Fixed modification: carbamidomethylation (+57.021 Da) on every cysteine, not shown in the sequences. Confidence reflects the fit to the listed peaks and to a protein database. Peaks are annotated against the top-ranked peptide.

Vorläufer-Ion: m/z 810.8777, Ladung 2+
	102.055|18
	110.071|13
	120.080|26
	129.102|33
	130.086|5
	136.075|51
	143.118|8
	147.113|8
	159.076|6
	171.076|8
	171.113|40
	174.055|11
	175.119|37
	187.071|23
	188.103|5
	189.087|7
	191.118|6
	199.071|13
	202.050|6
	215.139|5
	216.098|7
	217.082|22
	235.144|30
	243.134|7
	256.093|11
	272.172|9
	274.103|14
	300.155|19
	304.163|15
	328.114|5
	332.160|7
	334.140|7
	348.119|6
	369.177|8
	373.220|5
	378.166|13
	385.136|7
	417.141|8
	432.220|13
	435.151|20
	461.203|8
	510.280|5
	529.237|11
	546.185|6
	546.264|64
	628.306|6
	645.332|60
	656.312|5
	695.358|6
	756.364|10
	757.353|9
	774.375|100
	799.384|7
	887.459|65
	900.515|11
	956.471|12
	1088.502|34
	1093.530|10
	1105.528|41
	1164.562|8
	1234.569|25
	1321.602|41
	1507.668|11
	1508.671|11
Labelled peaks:
y1	175.119
y2	304.163
y3	432.220
y4	546.264
y5	645.332
y6	774.375
y7	887.459
y8	1105.528
y9	1234.569
y10	1321.602
y12	1507.668
b2	171.113
b3	300.155
y4-NH3	529.237
y5-NH3	628.306
y6-H2O	756.364
y6-NH3	757.353
y8-NH3	1088.502
b4-H2O	369.177
a2	143.118
internal-GE-CO	159.076
internal-GE	187.071
internal-ES-CO	189.087
internal-ES-H2O	199.071
internal-LE-CO	215.139
internal-ES	217.082
internal-LE	243.134
internal-GES-H2O	256.093
internal-GES	274.103
internal-W[Dioxidation]L	332.160
internal-EW[Dioxidation]	348.119
internal-SEW[Dioxidation]-H2O	417.141
internal-SEW[Dioxidation]	435.151
internal-EW[Dioxidation]L	461.203
Imm-E	102.055
y12 isotope	1508.671
Plausible peptides:
1. LGESEW[Dioxidation]LEVNQER [probable]
Elemental formula: C68H105N19O27; Calculated mass: 1619.7427 Da; Precursor mass error: -1.2 ppm; Bonds covered: 12 of 12; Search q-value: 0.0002; Neutral mass: 1619.741 Da

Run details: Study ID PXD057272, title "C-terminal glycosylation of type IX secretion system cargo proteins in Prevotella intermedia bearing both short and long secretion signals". The analysed material came from Prevotella intermedia ATCC 25611 = DSM 20706. The sample: strain: ATCC 25611; medium: brain-heart infusion and tryptic soy broth with hemin, vitamin K and cysteine; time: 24 h growth. The protease used was trypsin. Measured on Orbitrap Fusion Lumos.